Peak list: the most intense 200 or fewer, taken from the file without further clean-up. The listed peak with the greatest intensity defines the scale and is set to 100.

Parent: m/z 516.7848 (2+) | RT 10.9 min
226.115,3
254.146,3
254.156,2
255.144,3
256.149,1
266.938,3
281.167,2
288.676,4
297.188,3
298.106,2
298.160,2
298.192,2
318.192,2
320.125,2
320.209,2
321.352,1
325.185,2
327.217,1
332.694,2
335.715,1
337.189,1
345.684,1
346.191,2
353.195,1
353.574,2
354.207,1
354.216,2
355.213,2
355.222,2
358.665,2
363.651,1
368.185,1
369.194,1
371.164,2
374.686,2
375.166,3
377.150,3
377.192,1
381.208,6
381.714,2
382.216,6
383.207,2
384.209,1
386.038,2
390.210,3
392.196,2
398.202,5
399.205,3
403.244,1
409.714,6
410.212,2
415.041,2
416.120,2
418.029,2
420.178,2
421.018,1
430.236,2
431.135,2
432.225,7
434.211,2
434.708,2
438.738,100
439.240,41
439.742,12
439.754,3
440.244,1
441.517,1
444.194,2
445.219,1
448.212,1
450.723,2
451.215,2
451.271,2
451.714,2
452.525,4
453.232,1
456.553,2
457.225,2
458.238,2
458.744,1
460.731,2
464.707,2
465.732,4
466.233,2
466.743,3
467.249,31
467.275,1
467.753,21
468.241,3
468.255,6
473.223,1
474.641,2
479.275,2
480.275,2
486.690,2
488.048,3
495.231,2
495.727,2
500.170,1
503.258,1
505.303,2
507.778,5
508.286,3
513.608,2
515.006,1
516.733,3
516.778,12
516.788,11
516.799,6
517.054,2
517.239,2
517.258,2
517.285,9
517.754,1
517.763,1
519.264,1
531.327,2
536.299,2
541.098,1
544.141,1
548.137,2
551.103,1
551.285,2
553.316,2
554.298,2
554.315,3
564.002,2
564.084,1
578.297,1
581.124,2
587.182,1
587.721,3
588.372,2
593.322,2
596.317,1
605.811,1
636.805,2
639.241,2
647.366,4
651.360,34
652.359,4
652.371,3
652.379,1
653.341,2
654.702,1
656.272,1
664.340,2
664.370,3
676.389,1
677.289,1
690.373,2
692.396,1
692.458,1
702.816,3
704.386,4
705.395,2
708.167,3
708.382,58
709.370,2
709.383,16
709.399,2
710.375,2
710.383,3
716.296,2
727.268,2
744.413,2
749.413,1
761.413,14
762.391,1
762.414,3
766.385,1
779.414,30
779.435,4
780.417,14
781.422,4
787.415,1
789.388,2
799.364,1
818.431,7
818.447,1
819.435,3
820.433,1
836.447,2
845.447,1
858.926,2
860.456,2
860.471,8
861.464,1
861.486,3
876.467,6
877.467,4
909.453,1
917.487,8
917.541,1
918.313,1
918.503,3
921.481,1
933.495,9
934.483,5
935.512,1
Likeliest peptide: VGPAGPRGPAGP
Certainty: secure
Other possibilities: none close
Elemental formula: C45H73N15O13
Theoretical neutral mass: 1031.5512 Da
Precursor error: +3.7 ppm
Intensity explained: 55%
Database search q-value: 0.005
Residues whose order the peaks leave open: P9-A10
Annotated peaks: y5+ (398.202), y6+ (554.298), y7+ (651.360), y8+ (708.382), y9+ (779.414), y9++ (390.210), y10+ (876.467), y10++ (438.738), y11+ (933.495), y11++ (467.249), b3+ (254.146), b4+ (325.185), b8+ (692.396), b10+ (860.471), b11+ (917.487), y9-NH3+ (762.391), prec-H2O++ (507.778), prec++ (516.778), internal AGPR (382.216), internal PAGPR (479.275), y5+ iso1 (399.205), y10++ iso1 (439.240), y10++ iso2 (439.742), y10++ iso3 (440.244), y11++ iso1 (467.753), y11++ iso2 (468.255), y7+ iso1 (652.359), y8+ iso1 (709.383), y8+ iso2 (710.383), y9+ iso1 (780.417), y9+ iso2 (781.422), y10+ iso1 (877.467)

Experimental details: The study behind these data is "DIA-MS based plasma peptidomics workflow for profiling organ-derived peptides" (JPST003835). The biological source of the sample is Mus musculus. Conditions of this sample: material: plasma; extract: endogenous peptide extract. Protease digestion: not performed. Instrument: timsTOF HT.